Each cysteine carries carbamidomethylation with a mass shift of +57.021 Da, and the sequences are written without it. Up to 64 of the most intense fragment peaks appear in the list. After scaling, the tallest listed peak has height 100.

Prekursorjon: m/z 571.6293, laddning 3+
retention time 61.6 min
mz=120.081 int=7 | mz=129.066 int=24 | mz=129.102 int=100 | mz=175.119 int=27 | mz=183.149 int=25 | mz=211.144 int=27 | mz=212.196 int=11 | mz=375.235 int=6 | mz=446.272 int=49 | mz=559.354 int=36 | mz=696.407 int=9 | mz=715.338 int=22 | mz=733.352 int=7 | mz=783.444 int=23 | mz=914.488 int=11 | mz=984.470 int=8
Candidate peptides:
1. GAADDKAGIMSHIASIR (confidence 99%)
PTMs: none
Chemical formula: C71H121N23O24S
Precursor mass error: -0.9 ppm
Observed mass: 1711.866 Da
Order taken from the database: G1-A2, A3-I9, S11-H12, S15-I16
Annotated peaks: y1 +R (175.119); y3 +SI (375.235); y4 +A (446.272); y5 +I (559.354); y7 +SH (783.444); y8 +M (914.488); b2 +GA (129.066)

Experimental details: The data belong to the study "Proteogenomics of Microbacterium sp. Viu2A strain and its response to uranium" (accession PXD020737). This sample is of Microbacterium sp. origin. Sample conditions: strain: Viu2A. Protease: trypsin. The peptides were measured on Q Exactive HF.